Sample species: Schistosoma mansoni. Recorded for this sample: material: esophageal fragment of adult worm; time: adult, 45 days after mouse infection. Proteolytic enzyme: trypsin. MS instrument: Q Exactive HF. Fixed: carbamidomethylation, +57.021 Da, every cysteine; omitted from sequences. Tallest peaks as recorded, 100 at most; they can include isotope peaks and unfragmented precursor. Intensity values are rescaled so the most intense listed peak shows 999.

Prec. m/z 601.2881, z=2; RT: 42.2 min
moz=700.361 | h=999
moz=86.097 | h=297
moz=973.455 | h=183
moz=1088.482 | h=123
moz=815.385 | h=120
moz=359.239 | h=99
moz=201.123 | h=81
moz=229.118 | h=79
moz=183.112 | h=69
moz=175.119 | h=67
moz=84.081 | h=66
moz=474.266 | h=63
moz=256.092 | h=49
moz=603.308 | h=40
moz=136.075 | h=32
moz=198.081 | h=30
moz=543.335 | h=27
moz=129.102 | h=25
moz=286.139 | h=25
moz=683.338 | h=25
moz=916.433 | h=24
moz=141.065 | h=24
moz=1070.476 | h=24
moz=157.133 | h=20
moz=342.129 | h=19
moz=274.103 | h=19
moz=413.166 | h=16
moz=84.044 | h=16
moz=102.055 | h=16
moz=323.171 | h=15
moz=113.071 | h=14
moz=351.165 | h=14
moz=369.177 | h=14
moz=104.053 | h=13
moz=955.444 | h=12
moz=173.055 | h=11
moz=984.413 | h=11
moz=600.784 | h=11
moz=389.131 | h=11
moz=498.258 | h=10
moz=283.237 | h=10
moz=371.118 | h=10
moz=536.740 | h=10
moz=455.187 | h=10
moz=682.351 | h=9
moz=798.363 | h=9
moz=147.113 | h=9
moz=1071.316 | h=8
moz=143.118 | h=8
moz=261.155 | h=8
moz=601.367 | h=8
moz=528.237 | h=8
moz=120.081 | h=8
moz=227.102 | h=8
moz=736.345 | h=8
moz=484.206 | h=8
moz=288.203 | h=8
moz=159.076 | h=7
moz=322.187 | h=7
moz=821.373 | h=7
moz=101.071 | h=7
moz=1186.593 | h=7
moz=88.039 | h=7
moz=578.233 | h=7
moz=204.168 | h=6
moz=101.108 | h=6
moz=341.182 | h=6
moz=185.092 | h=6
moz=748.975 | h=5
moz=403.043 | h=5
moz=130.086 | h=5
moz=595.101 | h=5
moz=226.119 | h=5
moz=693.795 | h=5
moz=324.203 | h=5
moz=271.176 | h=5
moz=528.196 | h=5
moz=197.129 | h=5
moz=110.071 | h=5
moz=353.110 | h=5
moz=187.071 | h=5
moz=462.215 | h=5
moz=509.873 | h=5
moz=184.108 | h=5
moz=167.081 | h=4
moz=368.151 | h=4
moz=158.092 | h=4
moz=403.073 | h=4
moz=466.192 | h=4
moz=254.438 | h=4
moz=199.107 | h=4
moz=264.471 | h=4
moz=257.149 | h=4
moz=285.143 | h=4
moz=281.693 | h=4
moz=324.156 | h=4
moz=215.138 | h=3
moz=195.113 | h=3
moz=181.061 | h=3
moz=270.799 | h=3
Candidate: LN[+0.9840]GTDPEDALR, probability 99%
PTMs: deamidation on N2
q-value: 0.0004
Source protein: Myosin regulatory light chain, putative (G4LUD9)
Location: 125-135
Taxon: Schistosoma mansoni
Measured neutral mass: 1200.562 Da
Explained peaks:
imm E-H2O	84.044
imm L/I	86.097
imm D	88.039
imm E	102.055
GT-H2O internal	141.065
y1-NH3	158.092
GT internal	159.076
N[+0.9840]G internal	173.055
y1	175.119
DA internal	187.071
PE-CO internal	199.107
a2	201.123
PE internal	227.102
b2	229.118
N[+0.9840]GT-H2O internal	256.092
y2-NH3	271.176
N[+0.9840]GT internal	274.103
b3	286.139
y2	288.203
DPE internal	342.129
y3	359.239
b4-H2O	369.177
N[+0.9840]GTD internal	389.131
PEDA internal	413.166
y4	474.266
b5-H2O	484.206
y5	603.308
y6-H2O	682.351
y6-NH3	683.338
y6	700.361
y7-NH3	798.363
y7	815.385
y8	916.433
y9-H2O	955.444
y9	973.455
y10-H2O	1070.476
y10	1088.482